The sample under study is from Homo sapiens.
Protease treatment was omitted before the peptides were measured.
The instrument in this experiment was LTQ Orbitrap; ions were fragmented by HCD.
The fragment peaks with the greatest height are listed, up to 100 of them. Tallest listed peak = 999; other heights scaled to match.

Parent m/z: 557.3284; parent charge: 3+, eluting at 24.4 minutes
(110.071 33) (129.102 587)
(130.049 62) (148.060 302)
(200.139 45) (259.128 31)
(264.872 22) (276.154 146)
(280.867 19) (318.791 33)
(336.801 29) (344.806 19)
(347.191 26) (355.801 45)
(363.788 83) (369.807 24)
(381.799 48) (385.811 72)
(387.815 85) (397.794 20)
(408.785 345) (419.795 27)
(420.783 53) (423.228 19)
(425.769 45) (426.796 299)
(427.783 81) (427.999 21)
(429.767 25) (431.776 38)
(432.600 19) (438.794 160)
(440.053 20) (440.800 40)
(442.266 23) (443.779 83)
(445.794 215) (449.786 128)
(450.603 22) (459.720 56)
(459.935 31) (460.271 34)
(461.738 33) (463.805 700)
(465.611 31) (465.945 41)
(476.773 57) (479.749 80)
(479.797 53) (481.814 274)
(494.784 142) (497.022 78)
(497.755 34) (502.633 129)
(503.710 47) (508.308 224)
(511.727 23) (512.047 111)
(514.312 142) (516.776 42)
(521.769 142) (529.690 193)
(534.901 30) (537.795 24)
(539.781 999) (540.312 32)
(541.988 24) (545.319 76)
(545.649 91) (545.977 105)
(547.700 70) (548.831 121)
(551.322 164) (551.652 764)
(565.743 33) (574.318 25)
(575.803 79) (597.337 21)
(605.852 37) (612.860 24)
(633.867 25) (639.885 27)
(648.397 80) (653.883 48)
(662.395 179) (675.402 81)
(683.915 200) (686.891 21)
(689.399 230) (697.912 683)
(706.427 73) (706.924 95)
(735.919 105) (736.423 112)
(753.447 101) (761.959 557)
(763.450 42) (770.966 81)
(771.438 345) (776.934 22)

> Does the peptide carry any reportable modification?
No reportable modification.

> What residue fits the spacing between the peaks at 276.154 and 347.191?
A residue mass of 71.037, that of alanine (A), matches the observed gap of 71.037.

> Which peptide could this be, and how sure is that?
KAVLRKERDNLAKE
Conf.: 99%

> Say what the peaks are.
y_1 148.060 | y_2 276.154 | y_3 347.191 | y_4 460.271 | y_5 574.318 | y_7 2+ 423.228 | y_12 2+ 735.919 | y_13 2+ 771.438 | b_2 200.139 | b_9 2+ 548.831 | b_10 2+ 605.852 | b_11 2+ 662.395 | b_12 2+ 697.912 | b_13 2+ 761.959 | y_1-H2O 130.049 | y_2-NH3 259.128 | y_4-H2O 442.266 | b_9-NH3 2+ 540.312 | b_10-NH3 2+ 597.337 | b_11-NH3 2+ 653.883 | b_12-NH3 2+ 689.399 | b_13-NH3 2+ 753.447 | precursor-H2O 3+ 551.322 | precursor-NH3 3+ 551.652 | y_12 2+ iso1 736.423

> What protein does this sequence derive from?
Plasmalemma vesicle-associated protein (PLVAP, Q9BX97), residues 351 to 364.

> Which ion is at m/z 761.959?
The peak at m/z 761.959 is b_13 2+: the first 13 residues (KAVLRKERDNLAK), charge 2+.